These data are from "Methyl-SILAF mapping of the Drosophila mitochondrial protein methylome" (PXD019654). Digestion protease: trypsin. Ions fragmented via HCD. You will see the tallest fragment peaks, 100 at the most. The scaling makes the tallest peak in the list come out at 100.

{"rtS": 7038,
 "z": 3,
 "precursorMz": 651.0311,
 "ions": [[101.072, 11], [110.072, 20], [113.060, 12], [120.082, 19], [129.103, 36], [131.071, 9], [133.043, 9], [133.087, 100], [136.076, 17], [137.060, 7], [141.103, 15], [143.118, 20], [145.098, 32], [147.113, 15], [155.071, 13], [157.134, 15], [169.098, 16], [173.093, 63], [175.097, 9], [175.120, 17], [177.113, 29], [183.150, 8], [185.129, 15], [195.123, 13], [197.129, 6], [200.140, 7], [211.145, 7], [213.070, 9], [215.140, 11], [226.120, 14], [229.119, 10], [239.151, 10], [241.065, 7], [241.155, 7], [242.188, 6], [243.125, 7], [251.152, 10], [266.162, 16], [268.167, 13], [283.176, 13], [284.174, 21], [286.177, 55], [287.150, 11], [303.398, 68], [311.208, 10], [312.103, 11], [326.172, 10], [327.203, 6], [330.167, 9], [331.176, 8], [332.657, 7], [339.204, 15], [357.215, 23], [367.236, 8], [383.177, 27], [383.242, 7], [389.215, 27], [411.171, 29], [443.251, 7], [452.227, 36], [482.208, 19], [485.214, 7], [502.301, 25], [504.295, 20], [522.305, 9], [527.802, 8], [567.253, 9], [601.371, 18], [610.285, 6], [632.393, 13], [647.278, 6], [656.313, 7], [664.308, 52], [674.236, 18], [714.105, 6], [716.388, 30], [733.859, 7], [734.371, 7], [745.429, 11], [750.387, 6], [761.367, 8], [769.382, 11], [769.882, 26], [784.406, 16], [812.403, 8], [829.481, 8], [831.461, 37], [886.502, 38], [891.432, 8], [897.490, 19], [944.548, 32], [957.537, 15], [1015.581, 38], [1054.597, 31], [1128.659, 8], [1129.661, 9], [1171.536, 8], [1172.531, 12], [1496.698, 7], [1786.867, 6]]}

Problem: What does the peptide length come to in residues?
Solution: It contains 19 residues.

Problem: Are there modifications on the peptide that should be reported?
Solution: Yes, the peptide is modified: carbamidomethylation on C6.

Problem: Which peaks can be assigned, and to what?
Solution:
y9: 886.502
y1-H2O: 129.103
y11: 1054.597
b3: 357.215
b8: 897.490
y6: 601.371
b7: 784.406
y10: 957.537
y1: 147.113
b3-H2O: 339.204
C(cam) immonium: 133.043
y8: 829.481
y11²⁺: 527.802
b2: 242.188

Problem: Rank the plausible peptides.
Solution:
* LKDPIC[Carbamidomethyl]GLPAGIDGNGLIK [firm]

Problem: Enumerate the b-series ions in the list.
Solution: b2, b3, b7 and b8.

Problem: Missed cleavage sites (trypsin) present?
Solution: Missed after K2; count 1.